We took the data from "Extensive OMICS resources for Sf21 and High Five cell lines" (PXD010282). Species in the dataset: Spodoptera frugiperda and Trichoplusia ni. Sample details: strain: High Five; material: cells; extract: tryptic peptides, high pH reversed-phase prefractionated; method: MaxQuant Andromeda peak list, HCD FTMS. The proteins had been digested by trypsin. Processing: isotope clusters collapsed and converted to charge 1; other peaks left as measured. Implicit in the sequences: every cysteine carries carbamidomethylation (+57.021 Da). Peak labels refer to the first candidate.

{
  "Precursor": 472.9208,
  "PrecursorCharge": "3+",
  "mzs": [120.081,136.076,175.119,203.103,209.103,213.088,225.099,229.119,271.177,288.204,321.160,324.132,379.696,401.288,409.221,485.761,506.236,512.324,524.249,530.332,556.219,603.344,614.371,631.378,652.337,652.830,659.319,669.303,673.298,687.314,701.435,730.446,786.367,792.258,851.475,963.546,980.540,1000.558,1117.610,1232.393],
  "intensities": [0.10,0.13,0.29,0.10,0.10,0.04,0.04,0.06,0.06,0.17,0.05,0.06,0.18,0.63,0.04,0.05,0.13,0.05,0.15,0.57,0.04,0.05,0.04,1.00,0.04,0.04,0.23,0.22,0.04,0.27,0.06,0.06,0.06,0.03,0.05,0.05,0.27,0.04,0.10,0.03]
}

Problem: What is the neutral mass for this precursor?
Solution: Neutral mass: 1415.741 Da; formula: (m/z − 1.00728) × 3.

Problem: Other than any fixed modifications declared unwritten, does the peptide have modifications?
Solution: No reportable modification.

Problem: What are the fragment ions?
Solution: Y immonium 136.076, y1 175.119, int. AH 209.103, int. HS 225.099, b2 229.119, y2-NH3 271.177, y2 288.204, int. DAH 324.132, y3 401.288, b5-H2O 506.236, y4-H2O 512.324, b5 524.249, y4 530.332, y5 631.378, y11++ 652.337, a6 659.319, b6-H2O 669.303, b6 687.314, y6 730.446, y8 980.540, y9 1117.610

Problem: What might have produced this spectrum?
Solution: LDAHSYVTELIR
Match probability: 99%
Not ruled out: none

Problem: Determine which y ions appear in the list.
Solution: y1, y2, y3, y4, y5, y6, y8, y9 and y11.

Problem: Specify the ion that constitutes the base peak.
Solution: Identity of m/z 631.378: y5 - the last 5 residues (TELIR), charge 1+.

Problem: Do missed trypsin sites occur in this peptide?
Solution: No, none.